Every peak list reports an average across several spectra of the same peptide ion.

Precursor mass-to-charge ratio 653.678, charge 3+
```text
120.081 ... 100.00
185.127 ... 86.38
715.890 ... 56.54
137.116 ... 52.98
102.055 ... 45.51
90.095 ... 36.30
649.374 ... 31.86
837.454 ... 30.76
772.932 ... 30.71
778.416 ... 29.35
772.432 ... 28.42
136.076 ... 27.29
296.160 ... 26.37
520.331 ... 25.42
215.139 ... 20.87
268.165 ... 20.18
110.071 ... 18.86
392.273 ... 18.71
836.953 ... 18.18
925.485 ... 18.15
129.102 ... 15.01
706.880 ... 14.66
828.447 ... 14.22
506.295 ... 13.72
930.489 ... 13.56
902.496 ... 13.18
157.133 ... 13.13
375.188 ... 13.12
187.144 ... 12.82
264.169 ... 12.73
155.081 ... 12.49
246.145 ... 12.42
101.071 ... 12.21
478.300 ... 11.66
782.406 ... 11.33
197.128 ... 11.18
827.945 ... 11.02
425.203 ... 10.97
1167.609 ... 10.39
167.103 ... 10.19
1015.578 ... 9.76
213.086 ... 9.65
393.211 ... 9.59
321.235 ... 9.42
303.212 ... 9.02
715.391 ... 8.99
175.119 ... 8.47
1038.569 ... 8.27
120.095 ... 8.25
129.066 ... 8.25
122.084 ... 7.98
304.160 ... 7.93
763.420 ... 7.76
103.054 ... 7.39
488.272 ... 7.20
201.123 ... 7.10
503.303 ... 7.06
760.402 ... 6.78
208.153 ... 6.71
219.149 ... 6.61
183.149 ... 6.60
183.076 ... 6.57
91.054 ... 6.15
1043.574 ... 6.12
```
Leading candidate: Q[+0.9840]ALELPR[+0.9840]ELFEEQAKR
Match confidence: 40%
Other candidates: Q[+0.9840]ALELPRELFEEQ[+0.9840]AKR (15%); anything else (45%)
Peak assignments for the first candidate:
ion	m/z
y1	175.12
y2	303.21
y6	760.40
b2-18	183.08
b3-18	296.16
b4-18	425.20
a1	102.06
imm(Q)	101.07
imm(F)	120.08

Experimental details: This one is from Escherichia coli. Fragmentation was done with HCD.